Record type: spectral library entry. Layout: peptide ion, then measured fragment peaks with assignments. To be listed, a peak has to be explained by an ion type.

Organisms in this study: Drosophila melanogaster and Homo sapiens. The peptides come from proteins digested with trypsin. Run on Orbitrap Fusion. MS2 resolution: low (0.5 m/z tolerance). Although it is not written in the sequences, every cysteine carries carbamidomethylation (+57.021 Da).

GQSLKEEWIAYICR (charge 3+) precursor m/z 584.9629
959.27 (11) b8 isotope
958.36 (30) b8
796.30 (7) y6 isotope
795.30 (17) y6
784.37 (8) y12(2+)
772.26 (12) b7
683.21 (32) y5 isotope
682.22 (100) y5
612.19 (12) y4 isotope
611.22 (57) y4
449.15 (9) y3 isotope
448.24 (36) y3
431.17 (6) y3-17
369.20 (6) b4-17
335.12 (13) y2
186.08 (14) b2
175.13 (17) y1
169.05 (13) b2-17
159.09 (30) imm(W)
157.06 (8) y1-18
136.08 (26) imm(Y)
Confidence in the match: 99%

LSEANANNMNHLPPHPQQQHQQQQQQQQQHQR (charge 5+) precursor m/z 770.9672
1106.06 (49) y17(2+)
952.36 (22) y7
865.53 (19) y13(2+)
824.24 (19) y6
737.81 (100) y17(3+)
696.21 (26) y5
440.17 (26) y3
312.12 (27) b3-18
303.12 (24) y2
201.10 (46) b2
183.09 (31) b2-18
175.08 (26) y1
173.13 (65) a2
Confidence in the match: 99%

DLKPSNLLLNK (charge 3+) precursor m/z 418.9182
768.30 (11) b7
656.24 (8) b6 isotope
655.18 (36) b6
637.26 (10) b6-18
600.32 (8) y5
523.21 (9) b5-18
488.30 (8) y4 isotope
487.26 (34) y4
470.25 (8) y4-17
375.15 (14) y3 isotope
374.18 (56) y3
357.15 (10) b3
339.22 (11) b3-18
261.15 (54) y2
244.13 (21) y2-17 or y4(2+)
243.15 (7) y2-18
211.09 (9) b2-18
201.13 (66) a2
147.11 (49) y1
129.14 (100) y1-18
Confidence in the match: 99%

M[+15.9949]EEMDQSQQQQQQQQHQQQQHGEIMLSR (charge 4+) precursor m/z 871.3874
1180.67 (31) y19(2+)
1116.91 (67) y18(2+)
1105.31 (60) b9-18
1052.50 (47) y17(2+)
1026.42 (61) y25(3+)
988.49 (63) y16(2+)
982.91 (78) y24(3+)
977.30 (54) b8-18
944.48 (39) y23(3+)
942.32 (32) y8
924.49 (41) y15(2+)
806.31 (24) y7 isotope
805.38 (42) y7
796.45 (42) y13(2+)
748.28 (22) y6
701.96 (25) y17(3+)
652.06 (23) b5
471.85 (33) y8(2+)
406.05 (100) b3
375.09 (23) y3
277.07 (86) b2
259.00 (31) b2-18
249.04 (27) a2
Confidence in the match: 99%

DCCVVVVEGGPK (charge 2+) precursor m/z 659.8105
1044.48 (18) y10 isotope
1043.37 (42) y10
884.32 (25) y9 isotope
883.41 (40) y9
866.45 (19) y9-17
785.36 (27) y8 isotope
784.34 (100) y8
686.28 (21) y7 isotope
685.31 (47) y7
586.30 (33) y6
487.30 (22) y5
436.09 (30) b3
358.13 (36) y4
276.01 (36) b2
244.08 (27) y2
226.14 (58) y2-18
147.07 (31) y1
129.12 (92) y1-18
Confidence in the match: 99%